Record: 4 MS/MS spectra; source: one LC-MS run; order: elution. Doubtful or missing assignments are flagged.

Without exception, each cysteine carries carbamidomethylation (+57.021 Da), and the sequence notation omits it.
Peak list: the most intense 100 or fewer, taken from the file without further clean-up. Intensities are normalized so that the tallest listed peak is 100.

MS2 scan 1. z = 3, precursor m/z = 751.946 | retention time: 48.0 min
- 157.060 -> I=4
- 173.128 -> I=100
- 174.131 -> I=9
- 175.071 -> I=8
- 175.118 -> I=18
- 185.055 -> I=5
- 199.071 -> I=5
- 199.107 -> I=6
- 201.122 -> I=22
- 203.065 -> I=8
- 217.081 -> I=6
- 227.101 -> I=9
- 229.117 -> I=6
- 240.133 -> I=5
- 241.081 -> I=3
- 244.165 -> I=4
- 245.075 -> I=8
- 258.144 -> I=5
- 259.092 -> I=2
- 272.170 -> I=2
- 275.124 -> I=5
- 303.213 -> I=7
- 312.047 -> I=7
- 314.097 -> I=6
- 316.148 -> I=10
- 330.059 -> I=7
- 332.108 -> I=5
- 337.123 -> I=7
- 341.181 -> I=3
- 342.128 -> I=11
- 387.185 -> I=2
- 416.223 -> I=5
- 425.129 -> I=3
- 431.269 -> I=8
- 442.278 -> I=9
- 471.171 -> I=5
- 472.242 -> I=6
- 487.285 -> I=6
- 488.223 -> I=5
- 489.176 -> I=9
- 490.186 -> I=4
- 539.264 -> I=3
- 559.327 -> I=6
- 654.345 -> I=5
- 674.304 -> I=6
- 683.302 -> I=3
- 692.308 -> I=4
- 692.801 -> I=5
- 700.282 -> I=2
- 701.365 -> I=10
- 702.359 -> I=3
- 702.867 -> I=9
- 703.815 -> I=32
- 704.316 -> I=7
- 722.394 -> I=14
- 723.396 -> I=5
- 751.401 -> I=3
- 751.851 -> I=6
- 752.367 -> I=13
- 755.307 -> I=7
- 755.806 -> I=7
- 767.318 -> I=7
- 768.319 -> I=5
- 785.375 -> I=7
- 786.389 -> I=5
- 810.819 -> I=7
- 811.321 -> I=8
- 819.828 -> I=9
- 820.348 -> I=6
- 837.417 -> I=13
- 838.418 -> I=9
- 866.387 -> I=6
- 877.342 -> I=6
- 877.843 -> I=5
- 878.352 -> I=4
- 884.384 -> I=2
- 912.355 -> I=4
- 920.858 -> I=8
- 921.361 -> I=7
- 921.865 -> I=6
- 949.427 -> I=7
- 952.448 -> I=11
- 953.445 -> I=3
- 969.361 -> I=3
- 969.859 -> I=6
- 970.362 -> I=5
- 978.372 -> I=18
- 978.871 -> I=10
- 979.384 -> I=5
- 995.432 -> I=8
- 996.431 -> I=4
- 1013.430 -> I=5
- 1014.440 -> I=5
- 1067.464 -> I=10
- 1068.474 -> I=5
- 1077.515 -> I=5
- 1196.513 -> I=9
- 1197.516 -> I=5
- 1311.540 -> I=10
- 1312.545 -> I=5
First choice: SLDSDES[+79.9663]EDEDDDYQQKR (firm)
Modified residues: phosphorylation on S7; Monoisotopic mass: 2252.8230 Da; Protein match: 28 kDa heat- and acid-stable phosphoprotein (Pdap1, Q62785); Location: 57-74; Taxon: Rattus norvegicus
Peak annotations: 175.118 is y1, 303.213 is y2, 431.269 is y3, 559.327 is y4, 722.394 is y5, 837.417 is y6, 952.448 is y7, 1067.464 is y8, 1196.513 is y9, 1311.540 is y10, 201.122 is b2, 316.148 is b3, 755.307 is y12-H3PO4^2, 819.828 is y13-H3PO4^2, 877.342 is y14-H3PO4^2, 920.858 is y15-H3PO4^2, 978.372 is y16-H3PO4^2, 173.128 is a2, 175.071 is DS-CO internal, 185.055 is DS-H2O internal, 203.065 is DS internal, 217.081 is DE-CO internal, 229.117 is LD internal, 245.075 is DE internal, 314.097 is SDE-H2O internal, 332.108 is SDE internal, 174.131 is a2 13C, 723.396 is y5 13C, 755.806 is y12-H3PO4^2 13C, 838.418 is y6 13C, 877.843 is y14-H3PO4^2 13C, 878.352 is y14-H3PO4^2 13C2, 921.361 is y15-H3PO4^2 13C, 921.865 is y15-H3PO4^2 13C2, 953.445 is y7 13C, 978.871 is y16-H3PO4^2 13C, 1068.474 is y8 13C, 1197.516 is y9 13C, 1312.545 is y10 13C

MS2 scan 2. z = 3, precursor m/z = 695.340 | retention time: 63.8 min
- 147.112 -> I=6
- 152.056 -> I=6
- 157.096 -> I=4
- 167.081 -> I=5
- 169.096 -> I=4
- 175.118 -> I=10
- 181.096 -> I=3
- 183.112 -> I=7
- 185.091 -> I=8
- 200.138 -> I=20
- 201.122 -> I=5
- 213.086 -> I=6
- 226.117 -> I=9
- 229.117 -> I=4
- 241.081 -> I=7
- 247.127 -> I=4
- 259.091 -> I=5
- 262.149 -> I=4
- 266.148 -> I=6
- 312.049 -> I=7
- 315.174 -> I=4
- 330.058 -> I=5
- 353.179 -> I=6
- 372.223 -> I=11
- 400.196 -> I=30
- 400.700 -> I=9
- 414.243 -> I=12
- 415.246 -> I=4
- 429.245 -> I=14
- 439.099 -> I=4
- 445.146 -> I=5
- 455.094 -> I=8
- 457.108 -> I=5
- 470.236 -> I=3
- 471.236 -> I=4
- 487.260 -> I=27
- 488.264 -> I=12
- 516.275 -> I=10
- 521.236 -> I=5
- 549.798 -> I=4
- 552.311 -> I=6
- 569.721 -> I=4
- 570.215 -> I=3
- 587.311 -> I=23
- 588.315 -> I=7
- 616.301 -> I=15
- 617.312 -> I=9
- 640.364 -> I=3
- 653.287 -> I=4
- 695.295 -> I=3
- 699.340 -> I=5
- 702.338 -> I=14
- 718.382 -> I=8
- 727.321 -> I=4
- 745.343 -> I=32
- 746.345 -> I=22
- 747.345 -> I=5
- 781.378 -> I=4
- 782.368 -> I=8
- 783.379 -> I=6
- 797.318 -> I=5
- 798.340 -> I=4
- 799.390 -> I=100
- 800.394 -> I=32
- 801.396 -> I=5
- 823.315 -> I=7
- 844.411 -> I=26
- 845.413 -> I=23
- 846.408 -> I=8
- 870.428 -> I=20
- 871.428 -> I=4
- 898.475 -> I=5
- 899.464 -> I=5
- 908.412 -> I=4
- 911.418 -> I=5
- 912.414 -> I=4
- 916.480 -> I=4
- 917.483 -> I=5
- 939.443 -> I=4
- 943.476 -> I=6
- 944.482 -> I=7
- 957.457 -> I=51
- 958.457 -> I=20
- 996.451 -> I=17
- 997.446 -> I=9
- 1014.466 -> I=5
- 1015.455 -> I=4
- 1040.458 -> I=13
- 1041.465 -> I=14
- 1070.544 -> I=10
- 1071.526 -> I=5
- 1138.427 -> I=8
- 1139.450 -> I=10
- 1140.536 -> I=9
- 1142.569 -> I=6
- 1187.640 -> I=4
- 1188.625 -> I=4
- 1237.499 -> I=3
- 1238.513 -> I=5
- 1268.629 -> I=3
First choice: AKPSPAPS[+79.9663]PTISAPDASGPQK (good)
Modified residues: phosphorylation on S8; Monoisotopic mass: 2082.9987 Da
Peak annotations: 147.112 is y1, 372.223 is y3, 429.245 is y4, 516.275 is y5, 587.311 is y6, 702.338 is y7, 799.390 is y8, 400.196 is y8^2, 870.428 is y9, 957.457 is y10, 1070.544 is y11, 200.138 is b2, 552.311 is b6, 1014.466 is b10, 781.378 is y8-H2O, 782.368 is y8-NH3, 939.443 is y10-H2O, 183.112 is b2-NH3, 718.382 is b8-H3PO4, 916.480 is b10-H3PO4, 996.451 is b10-H2O, 1187.640 is b13-H3PO4, 157.096 is PS-CO internal, 167.081 is PS-H2O internal, 169.096 is PA internal, 185.091 is PS internal, 201.122 is IS internal, 213.086 is PD internal, 226.117 is PQ internal, 266.148 is PAP internal, 353.179 is PSPA internal, 400.700 is y8^2 13C, 588.315 is y6 13C, 800.394 is y8 13C, 801.396 is y8 13C2, 871.428 is y9 13C, 917.483 is b10-H3PO4 13C, 958.457 is y10 13C, 997.446 is b10-H2O 13C

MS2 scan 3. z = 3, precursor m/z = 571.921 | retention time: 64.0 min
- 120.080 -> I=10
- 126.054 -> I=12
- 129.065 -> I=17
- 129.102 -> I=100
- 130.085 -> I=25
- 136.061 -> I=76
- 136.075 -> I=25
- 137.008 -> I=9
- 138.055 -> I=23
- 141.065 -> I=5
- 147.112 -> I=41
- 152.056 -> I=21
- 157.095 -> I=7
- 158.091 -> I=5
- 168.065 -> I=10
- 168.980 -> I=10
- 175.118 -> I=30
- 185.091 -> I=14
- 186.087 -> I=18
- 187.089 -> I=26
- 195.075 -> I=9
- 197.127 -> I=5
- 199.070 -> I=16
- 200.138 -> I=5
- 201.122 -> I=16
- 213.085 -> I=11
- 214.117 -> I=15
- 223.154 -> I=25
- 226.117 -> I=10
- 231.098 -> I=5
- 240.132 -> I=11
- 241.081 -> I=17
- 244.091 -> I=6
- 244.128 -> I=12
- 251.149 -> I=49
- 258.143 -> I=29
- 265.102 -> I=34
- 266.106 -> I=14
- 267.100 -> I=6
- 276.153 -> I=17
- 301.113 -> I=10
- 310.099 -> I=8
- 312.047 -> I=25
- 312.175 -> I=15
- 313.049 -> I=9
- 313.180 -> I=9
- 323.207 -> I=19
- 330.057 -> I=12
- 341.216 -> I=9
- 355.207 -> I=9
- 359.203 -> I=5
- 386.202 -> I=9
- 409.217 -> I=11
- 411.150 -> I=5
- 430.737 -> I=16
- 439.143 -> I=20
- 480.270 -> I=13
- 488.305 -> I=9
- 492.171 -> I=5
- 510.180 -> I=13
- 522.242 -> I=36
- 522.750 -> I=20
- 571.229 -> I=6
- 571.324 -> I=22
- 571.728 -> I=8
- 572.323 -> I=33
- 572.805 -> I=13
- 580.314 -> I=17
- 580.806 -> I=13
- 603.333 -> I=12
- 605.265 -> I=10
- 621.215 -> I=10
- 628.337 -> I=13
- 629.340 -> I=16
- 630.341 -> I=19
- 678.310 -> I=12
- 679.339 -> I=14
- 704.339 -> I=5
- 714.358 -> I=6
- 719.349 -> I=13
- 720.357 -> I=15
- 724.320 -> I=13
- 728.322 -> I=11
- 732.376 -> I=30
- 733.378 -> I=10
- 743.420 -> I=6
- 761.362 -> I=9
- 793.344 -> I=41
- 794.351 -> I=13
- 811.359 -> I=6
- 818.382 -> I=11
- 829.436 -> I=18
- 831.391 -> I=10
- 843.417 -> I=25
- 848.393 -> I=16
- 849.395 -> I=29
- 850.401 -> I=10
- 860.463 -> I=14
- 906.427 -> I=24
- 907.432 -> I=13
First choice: EES[+79.9663]EAEVKEDVIEK (firm)
Modified residues: phosphorylation on S3; Monoisotopic mass: 1712.7394 Da
Peak annotations: 147.112 is y1, 276.153 is y2, 488.305 is y4, 603.333 is y5, 732.376 is y6, 860.463 is y7, 430.737 is y7^2, 480.270 is y8^2, 580.314 is y10^2, 728.322 is y12^2, 129.102 is y1-H2O, 130.085 is y1-NH3, 258.143 is y2-H2O, 714.358 is y6-H2O, 679.339 is y12-H3PO4^2, 241.081 is b2-H2O, 231.098 is a2, 733.378 is y6 13C

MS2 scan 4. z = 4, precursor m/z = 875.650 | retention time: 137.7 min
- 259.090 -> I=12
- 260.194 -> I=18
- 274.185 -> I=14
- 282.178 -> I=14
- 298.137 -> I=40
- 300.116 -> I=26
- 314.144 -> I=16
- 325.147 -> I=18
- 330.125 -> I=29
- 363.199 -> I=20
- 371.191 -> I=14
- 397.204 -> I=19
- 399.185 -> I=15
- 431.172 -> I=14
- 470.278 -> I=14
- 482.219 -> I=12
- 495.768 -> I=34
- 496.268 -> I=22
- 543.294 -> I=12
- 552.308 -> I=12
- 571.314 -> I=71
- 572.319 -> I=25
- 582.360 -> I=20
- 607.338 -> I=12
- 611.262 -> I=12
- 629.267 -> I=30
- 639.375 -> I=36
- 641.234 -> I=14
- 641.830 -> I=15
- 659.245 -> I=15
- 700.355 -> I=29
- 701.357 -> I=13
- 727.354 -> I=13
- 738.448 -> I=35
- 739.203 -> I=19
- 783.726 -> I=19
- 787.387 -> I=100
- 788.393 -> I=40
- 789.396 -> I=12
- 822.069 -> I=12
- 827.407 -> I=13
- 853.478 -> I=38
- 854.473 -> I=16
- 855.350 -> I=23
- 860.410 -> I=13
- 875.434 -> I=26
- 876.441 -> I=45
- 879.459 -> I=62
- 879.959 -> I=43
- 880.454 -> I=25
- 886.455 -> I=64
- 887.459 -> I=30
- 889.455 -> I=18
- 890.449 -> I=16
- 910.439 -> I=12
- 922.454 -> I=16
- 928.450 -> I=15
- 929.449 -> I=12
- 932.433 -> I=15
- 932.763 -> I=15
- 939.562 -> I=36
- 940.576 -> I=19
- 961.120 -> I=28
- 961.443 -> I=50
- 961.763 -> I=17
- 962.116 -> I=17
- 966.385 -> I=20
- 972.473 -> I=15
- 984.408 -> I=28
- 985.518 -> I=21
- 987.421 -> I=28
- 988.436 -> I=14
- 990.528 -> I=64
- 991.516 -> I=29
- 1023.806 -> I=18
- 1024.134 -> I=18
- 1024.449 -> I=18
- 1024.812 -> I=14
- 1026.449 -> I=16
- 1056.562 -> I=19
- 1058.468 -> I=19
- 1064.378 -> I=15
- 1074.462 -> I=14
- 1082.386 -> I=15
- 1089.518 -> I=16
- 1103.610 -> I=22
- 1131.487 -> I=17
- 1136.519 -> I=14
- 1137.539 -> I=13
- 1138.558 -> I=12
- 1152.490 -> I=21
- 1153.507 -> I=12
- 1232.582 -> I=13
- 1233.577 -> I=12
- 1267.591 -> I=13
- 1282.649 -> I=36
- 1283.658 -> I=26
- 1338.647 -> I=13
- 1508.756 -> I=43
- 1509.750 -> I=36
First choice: AEETGMSSEDDGLPRS[+79.9663]PPEMSLLHDVGPGPAIK (fair); or AEETGMSS[+79.9663]EDDGLPRSPPEMSLLHDVGPGPAIK (speculative); or AEETGMS[+79.9663]SEDDGLPRSPPEMSLLHDVGPGPAIK (speculative)
Same sequence; the site is what is uncertain.
Protein match: CRACD like (Cracdl, A0A8I6AQQ3); Location: 174-206; Taxon: Rattus norvegicus
Peak annotations (top candidate): 260.194 is y2, 582.360 is y6, 639.375 is y7, 738.448 is y8, 853.478 is y9, 990.528 is y10, 495.768 is y10^2, 1103.610 is y11, 552.308 is y11^2, 879.459 is y17^2, 1089.518 is y20^2, 961.120 is y27^3, 1023.806 is y29^3, 330.125 is b3, 431.172 is b4, 543.294 is y11-H2O^2, 1137.539 is y21-NH3^2, 984.408 is b19-H3PO4^2, 282.178 is PAI internal, 496.268 is y10^2 13C, 879.959 is y17^2 13C, 880.454 is y17^2 13C2, 1024.134 is y29^3 13C

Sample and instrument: The study's record names Macaca mulatta and Rattus norvegicus. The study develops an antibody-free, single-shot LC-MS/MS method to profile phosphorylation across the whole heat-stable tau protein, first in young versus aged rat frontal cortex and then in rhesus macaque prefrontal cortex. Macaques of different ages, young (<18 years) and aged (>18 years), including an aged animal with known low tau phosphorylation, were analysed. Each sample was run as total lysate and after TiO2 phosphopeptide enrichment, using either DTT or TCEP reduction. The peptides result from digestion with trypsin. Spectra were acquired on Q Exactive.